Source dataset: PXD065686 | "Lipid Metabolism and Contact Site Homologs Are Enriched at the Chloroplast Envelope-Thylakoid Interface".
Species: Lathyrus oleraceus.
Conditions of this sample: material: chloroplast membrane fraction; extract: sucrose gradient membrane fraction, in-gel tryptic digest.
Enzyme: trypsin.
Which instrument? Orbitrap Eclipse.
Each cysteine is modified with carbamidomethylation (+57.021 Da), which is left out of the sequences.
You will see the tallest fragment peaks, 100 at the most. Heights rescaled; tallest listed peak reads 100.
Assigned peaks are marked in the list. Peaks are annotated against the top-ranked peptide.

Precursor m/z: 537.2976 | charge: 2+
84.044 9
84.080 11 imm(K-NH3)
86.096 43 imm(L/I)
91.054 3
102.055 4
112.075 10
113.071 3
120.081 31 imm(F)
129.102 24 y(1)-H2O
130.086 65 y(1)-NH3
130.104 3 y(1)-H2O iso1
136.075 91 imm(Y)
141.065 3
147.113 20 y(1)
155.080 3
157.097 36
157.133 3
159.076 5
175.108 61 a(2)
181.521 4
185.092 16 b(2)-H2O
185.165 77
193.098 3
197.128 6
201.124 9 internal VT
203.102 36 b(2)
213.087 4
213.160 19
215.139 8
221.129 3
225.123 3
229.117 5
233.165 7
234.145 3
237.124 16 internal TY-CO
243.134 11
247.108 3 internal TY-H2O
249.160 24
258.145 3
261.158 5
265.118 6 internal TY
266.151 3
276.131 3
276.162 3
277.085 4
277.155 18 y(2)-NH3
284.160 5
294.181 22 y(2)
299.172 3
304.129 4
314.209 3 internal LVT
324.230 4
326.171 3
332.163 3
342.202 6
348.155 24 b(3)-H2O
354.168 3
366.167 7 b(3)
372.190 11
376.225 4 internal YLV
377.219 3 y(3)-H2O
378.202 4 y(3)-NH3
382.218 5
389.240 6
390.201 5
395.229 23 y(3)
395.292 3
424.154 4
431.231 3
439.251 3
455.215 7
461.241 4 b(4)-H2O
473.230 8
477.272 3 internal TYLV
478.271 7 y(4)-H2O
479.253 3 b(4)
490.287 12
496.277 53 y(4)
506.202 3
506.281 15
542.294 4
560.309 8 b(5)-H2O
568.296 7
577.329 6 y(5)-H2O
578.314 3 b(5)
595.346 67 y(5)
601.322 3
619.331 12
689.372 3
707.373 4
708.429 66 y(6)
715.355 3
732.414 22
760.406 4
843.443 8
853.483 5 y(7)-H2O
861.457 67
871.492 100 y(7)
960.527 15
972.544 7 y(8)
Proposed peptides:
- TTYLVTTFK 0.99
Elemental formula: C51H80N10O15
Precursor error: +0.2 ppm
Bond coverage: 8 of 8
Protein: Protein vte6 (KIW84_056537, A0A9D4WYK1)
Probably co-isolated: LVELETLEK/2 at m/z 537.31, with 213.160 = b(2) | 342.202 = b(3) | 389.240 = y(3) | 490.287 = y(4) | 619.331 = y(5) | 732.414 = y(6) | 861.457 = y(7) | 960.527 = y(8)